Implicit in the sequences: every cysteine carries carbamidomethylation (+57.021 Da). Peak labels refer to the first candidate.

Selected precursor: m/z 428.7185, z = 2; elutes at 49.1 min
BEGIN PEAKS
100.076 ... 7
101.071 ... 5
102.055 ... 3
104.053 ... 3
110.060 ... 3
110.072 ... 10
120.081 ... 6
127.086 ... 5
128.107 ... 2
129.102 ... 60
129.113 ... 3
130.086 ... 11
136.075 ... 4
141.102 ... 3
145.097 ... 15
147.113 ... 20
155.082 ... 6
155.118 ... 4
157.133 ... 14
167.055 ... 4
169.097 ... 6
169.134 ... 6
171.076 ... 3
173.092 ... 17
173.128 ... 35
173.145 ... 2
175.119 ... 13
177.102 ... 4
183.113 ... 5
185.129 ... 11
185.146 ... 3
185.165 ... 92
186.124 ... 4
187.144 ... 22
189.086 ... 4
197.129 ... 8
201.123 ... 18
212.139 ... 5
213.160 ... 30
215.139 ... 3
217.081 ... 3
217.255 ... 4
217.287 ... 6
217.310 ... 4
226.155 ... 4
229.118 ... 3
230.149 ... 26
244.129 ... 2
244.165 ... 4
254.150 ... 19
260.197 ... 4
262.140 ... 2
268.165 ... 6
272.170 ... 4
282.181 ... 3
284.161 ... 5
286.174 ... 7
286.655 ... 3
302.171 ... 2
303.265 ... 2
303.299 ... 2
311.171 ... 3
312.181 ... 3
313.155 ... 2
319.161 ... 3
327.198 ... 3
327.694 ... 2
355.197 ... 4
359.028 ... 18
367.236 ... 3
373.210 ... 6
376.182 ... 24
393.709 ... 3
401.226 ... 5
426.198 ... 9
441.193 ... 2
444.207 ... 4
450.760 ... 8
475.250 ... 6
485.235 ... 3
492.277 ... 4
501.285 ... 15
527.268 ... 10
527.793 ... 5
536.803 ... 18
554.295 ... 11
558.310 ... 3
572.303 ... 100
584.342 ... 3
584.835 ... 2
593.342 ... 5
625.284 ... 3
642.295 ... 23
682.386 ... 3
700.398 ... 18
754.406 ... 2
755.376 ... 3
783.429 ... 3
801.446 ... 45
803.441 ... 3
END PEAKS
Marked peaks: 101.07 Imm-Q | 110.07 Imm-H | 129.11 Imm-R | 175.12 y_1 | 187.14 a_2 | 197.13 b_2-H2O | 215.14 b_2 | 302.17 a_3 | 312.18 y_2 | 527.27 y_4 | 642.30 y_5 | 755.38 y_6
Interpretation: TIDSQHR
ID confidence: leaning
Not ruled out: none in contention

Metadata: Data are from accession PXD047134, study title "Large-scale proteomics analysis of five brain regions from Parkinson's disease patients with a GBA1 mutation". The sample analysed here came from Homo sapiens. Enzyme: trypsin. The measurements used Q Exactive HF as the mass spectrometer and HCD for fragmentation.